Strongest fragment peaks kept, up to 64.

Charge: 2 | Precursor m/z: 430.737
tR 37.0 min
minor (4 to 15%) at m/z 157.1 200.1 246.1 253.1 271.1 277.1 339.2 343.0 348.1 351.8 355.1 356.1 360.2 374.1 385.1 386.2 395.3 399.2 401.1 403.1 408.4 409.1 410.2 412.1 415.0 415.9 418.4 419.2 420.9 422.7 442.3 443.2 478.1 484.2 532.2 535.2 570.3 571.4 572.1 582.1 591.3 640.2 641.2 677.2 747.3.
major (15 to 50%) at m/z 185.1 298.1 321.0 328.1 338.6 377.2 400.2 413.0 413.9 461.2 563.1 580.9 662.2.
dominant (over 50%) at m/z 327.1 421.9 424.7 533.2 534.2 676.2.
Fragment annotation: 421.9 prec-H2O^2+ | 676.2 y5 | 400.2 y3 | 338.6 y5^2+ | 461.2 b4 | 563.1 y4 | 185.1 b2 | 298.1 b3 | 677.2 y5 isotope | 401.1 y3 isotope | 157.1 a2 or y1-H2O | 747.3 y6 | 374.1 y6^2+
ID: LALM[Dioxidation]PQR (prob. 90%)
PTMs: dioxidation on M4 | Share of listed intensity explained: 28% | Bonds covered: 4 of 6 | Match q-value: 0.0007 | Taxon: Escherichia coli | Observed mass: 859.459 Da | Residues whose order the peaks leave open: P5-R7

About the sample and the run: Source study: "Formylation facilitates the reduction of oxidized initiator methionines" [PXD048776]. Sample source (organism): Escherichia coli. Conditions of this sample: method: C18 nanoLC, Orbitrap Fusion Lumos, positive mode, DDA CID. The proteins underwent trypsin digestion. Peptides were fragmented with CID. Fragment tolerance: 0.5 m/z.